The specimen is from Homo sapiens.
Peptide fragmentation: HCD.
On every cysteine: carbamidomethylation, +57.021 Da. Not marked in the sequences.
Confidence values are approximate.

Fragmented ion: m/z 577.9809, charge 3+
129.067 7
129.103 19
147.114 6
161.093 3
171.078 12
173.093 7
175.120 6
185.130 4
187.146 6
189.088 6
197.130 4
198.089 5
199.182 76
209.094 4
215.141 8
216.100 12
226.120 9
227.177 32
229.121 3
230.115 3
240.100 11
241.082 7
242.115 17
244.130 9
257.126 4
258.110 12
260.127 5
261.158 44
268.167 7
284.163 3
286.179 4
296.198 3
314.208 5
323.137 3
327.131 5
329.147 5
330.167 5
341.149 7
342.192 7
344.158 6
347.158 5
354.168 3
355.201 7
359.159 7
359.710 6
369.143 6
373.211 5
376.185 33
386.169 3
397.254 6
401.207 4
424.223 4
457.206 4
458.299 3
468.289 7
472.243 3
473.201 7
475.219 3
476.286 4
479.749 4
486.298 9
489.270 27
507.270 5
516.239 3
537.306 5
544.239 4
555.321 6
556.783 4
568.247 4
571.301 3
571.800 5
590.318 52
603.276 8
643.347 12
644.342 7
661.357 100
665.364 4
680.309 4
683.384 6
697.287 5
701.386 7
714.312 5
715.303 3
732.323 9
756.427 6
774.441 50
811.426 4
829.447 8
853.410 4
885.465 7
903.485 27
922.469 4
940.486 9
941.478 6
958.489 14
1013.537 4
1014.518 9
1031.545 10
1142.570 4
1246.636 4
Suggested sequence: LLSTASQQEIATLDNK (0.99)
Monoisotopic mass: 1730.9050 Da
Precursor error: +9.1 ppm
Backbone bonds with an ion: 12 of 15
Peaks accounted for: y1 at 147.114, y2 at 261.158, y3 at 376.185, y4 at 489.270, y5 at 590.318, y6 at 661.357, y7 at 774.441, y8 at 903.485, y9 at 1031.545, y11 at 1246.636, b2 at 227.177, b3 at 314.208, b5 at 486.298, b7 at 701.386, b8 at 829.447, b9 at 958.489, y1-H2O at 129.103, y2-NH3 at 244.130, y3-NH3 at 359.159, y4-NH3 at 472.243, y6-H2O at 643.347, y7-H2O at 756.427, y8-H2O at 885.465, y9-H2O at 1013.537, y9-NH3 at 1014.518, y9-H2O++ at 507.270, y10-NH3 at 1142.570, y10-H2O++ at 571.301, b3-H2O at 296.198, b5-H2O at 468.289, b6-H2O at 555.321, b7-H2O at 683.384, b9-H2O at 940.486, a2 at 199.182, a5 at 458.299, int. ST-CO at 161.093, int. ST-H2O at 171.078, int. TA at 173.093, int. IA at 185.130, int. TL-CO at 187.146, int. ST at 189.088, int. TL-H2O at 197.130, int. SQ-H2O at 198.089, int. TL at 215.141, int. SQ at 216.100, int. LD at 229.121, int. QE-CO at 230.115, int. QE-H2O at 240.100, int. STA-H2O at 242.115, int. QQ at 257.126, int. QE at 258.110, int. STA at 260.127, int. IAT-H2O at 268.167, int. IAT at 286.179, int. TLD at 330.167, int. SQQ at 344.158, int. STAS at 347.158, int. LSTA at 373.211, int. QQE at 386.169, int. ATLD at 401.207, int. SQQE at 473.201